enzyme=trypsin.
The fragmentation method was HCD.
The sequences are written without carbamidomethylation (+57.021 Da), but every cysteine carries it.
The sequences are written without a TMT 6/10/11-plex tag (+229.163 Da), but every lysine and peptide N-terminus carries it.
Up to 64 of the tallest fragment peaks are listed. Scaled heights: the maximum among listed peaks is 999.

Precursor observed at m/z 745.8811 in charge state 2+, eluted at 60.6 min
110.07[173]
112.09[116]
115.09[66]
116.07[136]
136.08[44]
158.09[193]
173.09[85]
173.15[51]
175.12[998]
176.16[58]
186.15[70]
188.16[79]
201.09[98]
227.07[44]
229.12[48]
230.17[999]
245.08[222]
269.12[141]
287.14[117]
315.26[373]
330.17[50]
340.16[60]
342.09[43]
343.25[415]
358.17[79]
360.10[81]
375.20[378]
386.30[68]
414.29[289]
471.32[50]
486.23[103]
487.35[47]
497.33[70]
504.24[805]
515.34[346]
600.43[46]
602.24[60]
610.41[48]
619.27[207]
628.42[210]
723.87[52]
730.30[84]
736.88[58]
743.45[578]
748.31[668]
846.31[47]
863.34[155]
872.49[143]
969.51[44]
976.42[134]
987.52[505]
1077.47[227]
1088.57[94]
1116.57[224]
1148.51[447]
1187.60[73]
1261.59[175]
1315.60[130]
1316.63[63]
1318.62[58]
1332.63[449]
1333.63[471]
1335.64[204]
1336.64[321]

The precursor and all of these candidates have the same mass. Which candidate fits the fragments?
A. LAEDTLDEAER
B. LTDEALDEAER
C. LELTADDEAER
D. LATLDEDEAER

Answer: D, LATLDEDEAER. Series b and y, matched ions: 13 for A, 11 for B, 11 for C and 18 for D.

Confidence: 99%
Peak identities:
| m/z | ion |
|---|---|
| 175.12 | y(1) |
| 375.20 | y(3) |
| 504.24 | y(4) |
| 619.27 | y(5) |
| 748.31 | y(6) |
| 863.34 | y(7) |
| 976.42 | y(8) |
| 1077.47 | y(9) |
| 1148.51 | y(10) |
| 343.25 | b(1) |
| 414.29 | b(2) |
| 515.34 | b(3) |
| 628.42 | b(4) |
| 743.45 | b(5) |
| 872.49 | b(6) |
| 987.52 | b(7) |
| 1116.57 | b(8) |
| 1187.60 | b(9) |
| 158.09 | y(1)-17 |
| 287.14 | y(2)-17 |
| 358.17 | y(3)-17 |
| 486.23 | y(4)-18 |
| 602.24 | y(5)-17 |
| 730.30 | y(6)-18 |
| 846.31 | y(7)-17 |
| 497.33 | b(3)-18 |
| 610.41 | b(4)-18 |
| 969.51 | b(7)-18 |
| 315.26 | a(1) |
| 386.30 | a(2) |
| 487.35 | a(3) |
| 600.43 | a(4) |
| 1088.57 | a(8) |
| 736.88 | precursor-18(2+) |
| 173.09 | int AT |
| 201.09 | int EA |
| 227.07 | int DE-18 |
| 229.12 | int LD |
| 245.08 | int DE |
| 330.17 | int TLD |
| 342.09 | int DED-18 |
| 360.10 | int DED |
| 112.09 | imm(R-17) |
| 230.17 | intact tag |